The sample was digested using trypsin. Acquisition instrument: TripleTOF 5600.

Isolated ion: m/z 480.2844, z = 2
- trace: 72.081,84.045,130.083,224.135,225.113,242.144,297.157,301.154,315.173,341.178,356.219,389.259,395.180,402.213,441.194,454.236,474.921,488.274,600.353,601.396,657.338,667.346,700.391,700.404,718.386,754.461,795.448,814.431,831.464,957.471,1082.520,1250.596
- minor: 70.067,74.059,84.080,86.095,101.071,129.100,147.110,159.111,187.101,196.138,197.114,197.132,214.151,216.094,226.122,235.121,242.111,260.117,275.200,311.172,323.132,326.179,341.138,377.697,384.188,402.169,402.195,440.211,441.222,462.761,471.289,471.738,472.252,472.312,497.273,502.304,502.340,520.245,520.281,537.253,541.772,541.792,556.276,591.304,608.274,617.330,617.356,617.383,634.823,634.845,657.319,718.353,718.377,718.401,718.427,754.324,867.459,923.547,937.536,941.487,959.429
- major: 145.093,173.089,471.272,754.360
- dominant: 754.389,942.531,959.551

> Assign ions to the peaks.
| m/z | ion |
|---|---|
| 74.059 | immonium T |
| 84.045 | immonium Q-NH3 |
| 84.080 | immonium K-NH3 |
| 86.095 | immonium L/I |
| 101.071 | a1 |
| 129.100 | y1-H2O |
| 130.083 | y1-NH3 |
| 147.110 | y1 |
| 214.151 | a2 |
| 224.135 | b2-H2O |
| 225.113 | b2-NH3 |
| 242.144 | b2 |
| 275.200 | y2 |
| 326.179 | b3-NH3 |
| 389.259 | y3 |
| 440.211 | b4-H2O |
| 441.194 | b4-NH3 |
| 471.272 | parent-H2O 2+ |
| 502.340 | y4 |
| 600.353 | y5-NH3 |
| 617.356 | y5 |
| 667.346 | b6-H2O |
| 700.404 | y6-H2O |
| 718.401 | y6 |
| 795.448 | b7-H2O |
| 814.431 | y7-NH3 |
| 831.464 | y7 |

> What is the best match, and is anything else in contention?
QLTDLNKK
Assignment confidence: confident, 99%

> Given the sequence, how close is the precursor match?
Error in ppm: +9.9 (calculated m/z 480.2796).

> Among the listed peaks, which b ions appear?
b2.

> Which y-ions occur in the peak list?
y1, y2, y3, y4, y5, y6 and y7.

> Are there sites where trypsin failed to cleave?
n = 1; after K7.